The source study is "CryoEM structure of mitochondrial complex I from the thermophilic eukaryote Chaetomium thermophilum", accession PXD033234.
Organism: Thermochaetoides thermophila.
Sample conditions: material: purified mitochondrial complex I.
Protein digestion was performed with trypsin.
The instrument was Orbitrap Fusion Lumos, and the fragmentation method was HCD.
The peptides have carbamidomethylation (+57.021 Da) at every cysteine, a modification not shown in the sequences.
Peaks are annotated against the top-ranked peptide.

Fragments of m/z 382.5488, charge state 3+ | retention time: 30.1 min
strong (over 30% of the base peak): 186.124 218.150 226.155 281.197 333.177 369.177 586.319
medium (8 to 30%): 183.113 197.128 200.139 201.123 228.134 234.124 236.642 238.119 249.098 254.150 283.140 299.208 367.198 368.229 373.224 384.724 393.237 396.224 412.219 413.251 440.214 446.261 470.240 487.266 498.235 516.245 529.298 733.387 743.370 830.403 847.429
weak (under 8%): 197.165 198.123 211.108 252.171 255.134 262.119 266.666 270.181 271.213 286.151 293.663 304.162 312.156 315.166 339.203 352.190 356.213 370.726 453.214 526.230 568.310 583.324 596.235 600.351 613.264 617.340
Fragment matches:
ion	m/z
y2 +AK	218.150
y3 +D	333.177
y4 +I	446.261
y5 +T[Dehydrated]	529.298
y6 +G	586.319
y6²⁺	293.663
y7 +F	733.387
y7²⁺	367.198
y8 +N	847.429
b2 +GK	186.124
b3 +I	299.208
b4 +N	413.251
b6 +FG	617.340
y2-H2O	200.139
y2-NH3	201.123
y3-H2O	315.166
y6-H2O	568.310
y8-NH3	830.403
b3-H2O	281.197
b4-NH3	396.224
b4-H2O²⁺	198.123
a3	271.213
int(T[Dehydrated]I)	197.128
int(IN)	228.134
int(NF-CO)	234.124
int(GT[Dehydrated]I)	254.150
int(NF)	262.119
int(T[Dehydrated]ID)	312.156
int(GT[Dehydrated]ID)	369.177
Candidate peptides:
* GKINFGT[Dehydrated]IDAK	highly likely, 90%
Modifications: dehydration on T7; Formula: C52H84N14O15; Calculated monoisotopic mass: 1144.6241 Da; Mass error: +0.4 ppm; Explained intensity: 65%; Bond coverage: 8 of 10; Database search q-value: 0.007; Protein's organism: Chaetomium thermophilum; Neutral mass: 1144.625 Da; Residues the ladder does not order: G1-K2, A10-K11